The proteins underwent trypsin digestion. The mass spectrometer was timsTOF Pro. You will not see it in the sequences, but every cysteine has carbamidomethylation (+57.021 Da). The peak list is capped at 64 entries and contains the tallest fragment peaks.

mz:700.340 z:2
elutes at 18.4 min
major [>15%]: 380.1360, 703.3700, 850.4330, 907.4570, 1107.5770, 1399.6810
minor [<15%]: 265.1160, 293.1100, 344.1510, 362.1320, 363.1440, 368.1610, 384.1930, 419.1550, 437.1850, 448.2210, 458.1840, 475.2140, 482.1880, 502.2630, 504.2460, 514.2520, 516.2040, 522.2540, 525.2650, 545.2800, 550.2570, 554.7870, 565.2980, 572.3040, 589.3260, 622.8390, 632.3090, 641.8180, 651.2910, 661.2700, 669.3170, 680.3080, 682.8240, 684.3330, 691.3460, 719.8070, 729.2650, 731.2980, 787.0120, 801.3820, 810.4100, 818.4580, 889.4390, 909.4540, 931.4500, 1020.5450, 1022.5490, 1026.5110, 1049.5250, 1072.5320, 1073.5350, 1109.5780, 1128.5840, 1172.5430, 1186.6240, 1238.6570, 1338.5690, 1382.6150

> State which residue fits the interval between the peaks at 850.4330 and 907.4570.
A gap of 57.0240 fits glycine (G), residue mass 57.0215.

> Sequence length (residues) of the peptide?
Residues: 12.

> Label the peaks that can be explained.
mz,ion
589.33,y5
703.37,y6
850.43,y7
907.46,y8
1020.55,y9
1107.58,y10
293.11,b2
380.14,b3
550.26,b5
572.30,y5-NH3
889.44,y8-H2O
502.26,y9-NH3++
545.28,y10-H2O++
362.13,b3-H2O
475.21,b4-H2O
265.12,a2
522.25,a5
691.35,precursor-H2O++
1399.68,precursor

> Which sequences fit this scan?
YESLGFNEATIR, probability 0.99

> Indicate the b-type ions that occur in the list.
b2, b3 and b5.

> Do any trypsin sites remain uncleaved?
Missed cleavages: none.

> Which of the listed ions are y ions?
y5, y6, y7, y8, y9 and y10.

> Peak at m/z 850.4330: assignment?
The identity of the m/z 850.4330 peak is y7: the last 7 residues (FNEATIR), charge 1+.